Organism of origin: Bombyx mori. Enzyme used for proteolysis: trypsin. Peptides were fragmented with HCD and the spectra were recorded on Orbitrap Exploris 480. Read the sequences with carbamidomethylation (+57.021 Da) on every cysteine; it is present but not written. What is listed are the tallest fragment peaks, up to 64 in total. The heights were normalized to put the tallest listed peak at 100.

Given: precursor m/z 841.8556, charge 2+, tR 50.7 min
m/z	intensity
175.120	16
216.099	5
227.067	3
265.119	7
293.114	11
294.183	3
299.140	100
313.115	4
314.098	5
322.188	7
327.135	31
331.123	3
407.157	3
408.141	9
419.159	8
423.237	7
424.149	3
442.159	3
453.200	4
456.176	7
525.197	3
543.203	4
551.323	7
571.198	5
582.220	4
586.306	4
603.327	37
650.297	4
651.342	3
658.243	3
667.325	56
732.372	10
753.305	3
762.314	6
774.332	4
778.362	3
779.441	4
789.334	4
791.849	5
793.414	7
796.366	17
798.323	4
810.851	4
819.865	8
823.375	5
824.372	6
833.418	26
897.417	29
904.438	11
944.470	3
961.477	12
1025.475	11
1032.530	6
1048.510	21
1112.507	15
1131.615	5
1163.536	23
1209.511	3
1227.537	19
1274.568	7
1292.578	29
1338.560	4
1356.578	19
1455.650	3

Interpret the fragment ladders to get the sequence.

The precursor ion (m/z 841.8556, charge 2+) has a neutral mass of 1681.697 Da.

y series from the C-terminal end, starting value H2O + H+ (19.018):
y1 175.120: +156.102 = R
y2 322.188: +147.068 = F
y3 423.237: +101.049 = T
y5 667.325: +244.088 = possibly D + E, or M(+15.99) + P (order not shown)
y6 796.366: +129.041 = E
y7 897.417: +101.051 = T
y8 1025.475: +128.058 = Q
y9 1112.507: +87.032 = S
y10 1227.537: +115.030 = D
y11 1356.578: +129.041 = E
The gap from the last y ion to the whole peptide (MH+) is 326.13, which corresponds to maybe Y + Y

Series: b; read from: N-terminus; start: a proton (1.007):
b2 327.135: +326.128 = maybe Y + Y
b3 456.176: +129.041 = E
b5 658.243: +202.067 = possibly A + M, or D + S (order not shown)

These steps get as far as <gap 326.128>EDSQTE<gap 244.088>TFR, leaving the gaps open.

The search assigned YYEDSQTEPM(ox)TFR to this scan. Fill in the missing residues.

326.128: YY, 326.127 by calculation
244.088: PM(ox), 244.088 by calculation
Calculated mass 1681.693 Da; observed 1681.697 Da.

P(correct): 0.99
Fragment assignments:
- 299.140: a2
- 667.325: y5
- 603.327: y5-64
- 327.135: b2
- 897.417: y7
- 1292.578: y11-64
- 833.418: y7-64
- 1163.536: y10-64
- 1048.510: y9-64
- 1227.537: y10
- 1356.578: y11
- 796.366: y6
- 175.120: y1
- 1112.507: y9
- 961.477: y8-64
- 293.114: int YE
- 1025.475: y8
- 732.372: y6-64
- 408.141: int YED
- 456.176: b3
- 265.119: int YE-28
- 423.237: y3
- 322.188: y2
- 216.099: int SQ
- 1338.560: y11-18
- 650.297: y5-17
- 313.115: int DSQ-18
- 658.243: b5
- 331.123: int DSQ
- 778.362: y6-18
- 1455.650: y12-64